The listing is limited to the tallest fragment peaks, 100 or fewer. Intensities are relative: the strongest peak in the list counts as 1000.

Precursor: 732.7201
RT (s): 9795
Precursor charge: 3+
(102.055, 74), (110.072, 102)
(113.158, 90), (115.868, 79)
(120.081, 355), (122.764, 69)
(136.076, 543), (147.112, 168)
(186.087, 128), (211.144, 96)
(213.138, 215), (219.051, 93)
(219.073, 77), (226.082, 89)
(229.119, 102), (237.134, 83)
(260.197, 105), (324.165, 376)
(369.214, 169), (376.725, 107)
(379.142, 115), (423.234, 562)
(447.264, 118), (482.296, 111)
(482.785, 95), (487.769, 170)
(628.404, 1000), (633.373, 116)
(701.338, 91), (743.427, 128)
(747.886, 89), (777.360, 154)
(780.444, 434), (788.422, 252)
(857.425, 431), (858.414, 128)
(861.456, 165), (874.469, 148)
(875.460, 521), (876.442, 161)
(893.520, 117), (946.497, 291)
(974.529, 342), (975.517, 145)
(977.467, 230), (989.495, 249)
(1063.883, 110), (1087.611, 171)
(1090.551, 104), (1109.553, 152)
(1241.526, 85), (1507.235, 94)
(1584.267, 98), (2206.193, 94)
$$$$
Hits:
1. SVHVPLFIANEDMDPGTLIK, 0.99
Calculated mass: 2195.1296 Da; Bond coverage: 12 of 19; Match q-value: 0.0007; Protein match: Rhodanese domain-containing protein (LOC112288082, A0A2K1JYR4); Species: Physcomitrium patens; Precursor neutral mass: 2195.138 Da; Stretches of unproven order: S1-H3, P5-L6, N10-E11, P15-L18
Peak assignments:
- 102.055: imm(E)
- 110.072: imm(H)
- 120.081: imm(F)
- 147.112: y1
- 260.197: y2
- 324.165: b3
- 369.214: internal-PGTL
- 423.234: b4
- 447.264: b8^2
- 482.296: internal-PGTLI
- 482.785: b9^2
- 628.404: y6
- 633.373: b6
- 743.427: y7
- 780.444: b7
- 874.469: y8
- 893.520: b8
- 989.495: y9

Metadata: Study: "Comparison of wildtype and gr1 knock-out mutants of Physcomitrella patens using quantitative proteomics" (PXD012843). Sample origin: Physcomitrium patens. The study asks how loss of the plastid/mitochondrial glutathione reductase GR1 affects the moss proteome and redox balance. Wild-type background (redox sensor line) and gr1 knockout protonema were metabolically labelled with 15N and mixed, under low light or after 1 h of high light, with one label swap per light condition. 15N metabolic labelling of protonema, mill homogenisation, SDS extraction, FASP tryptic digestion; nanoLC C18 50 cm gradient on Q Exactive Plus, positive mode, top-12 HCD data-dependent acquisition. Conditions of this sample: material: protonema; treatment: high light; time: 1 h; mixed genotypes: wild type background (plastid roGFP2 sensor line) and gr1 knockout. Proteolysis was carried out with trypsin. Fragmentation = HCD.